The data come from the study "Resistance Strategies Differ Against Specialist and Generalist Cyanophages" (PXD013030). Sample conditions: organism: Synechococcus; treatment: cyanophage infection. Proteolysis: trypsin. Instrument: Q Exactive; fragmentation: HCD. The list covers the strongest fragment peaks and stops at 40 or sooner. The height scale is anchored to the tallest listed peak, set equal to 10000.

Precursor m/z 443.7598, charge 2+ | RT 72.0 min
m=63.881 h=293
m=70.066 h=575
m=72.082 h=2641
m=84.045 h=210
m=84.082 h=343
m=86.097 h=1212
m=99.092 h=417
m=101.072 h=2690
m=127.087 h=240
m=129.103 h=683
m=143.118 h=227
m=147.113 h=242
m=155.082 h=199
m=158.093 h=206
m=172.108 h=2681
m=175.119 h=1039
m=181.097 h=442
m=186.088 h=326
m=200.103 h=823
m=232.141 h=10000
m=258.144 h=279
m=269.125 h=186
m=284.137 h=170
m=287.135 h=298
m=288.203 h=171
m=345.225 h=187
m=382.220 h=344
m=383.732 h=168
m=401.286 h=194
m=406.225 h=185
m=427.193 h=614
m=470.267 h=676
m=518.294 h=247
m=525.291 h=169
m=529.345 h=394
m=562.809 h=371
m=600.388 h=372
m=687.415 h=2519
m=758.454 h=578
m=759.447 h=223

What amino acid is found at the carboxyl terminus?
Arginine (R).

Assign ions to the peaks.
  175.119 y(1)+ +R
  288.203 y(2)+ +L
  401.286 y(3)+ +L
  529.345 y(4)+ +Q
  600.388 y(5)+ +A
  687.415 y(6)+ +S
  758.454 y(7)+ +A
  200.103 b(2)+ +[+57.0215]-AA
  287.135 b(3)+ +S
  158.093 y(1)-NH3+
  269.125 b(3)-H2O+
  101.072 a(1)+
  172.108 a(2)+
  84.045 immonium Q-NH3
  86.097 immonium L/I

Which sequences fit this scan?
* [+57.0215]-AASAQLLR (0.85)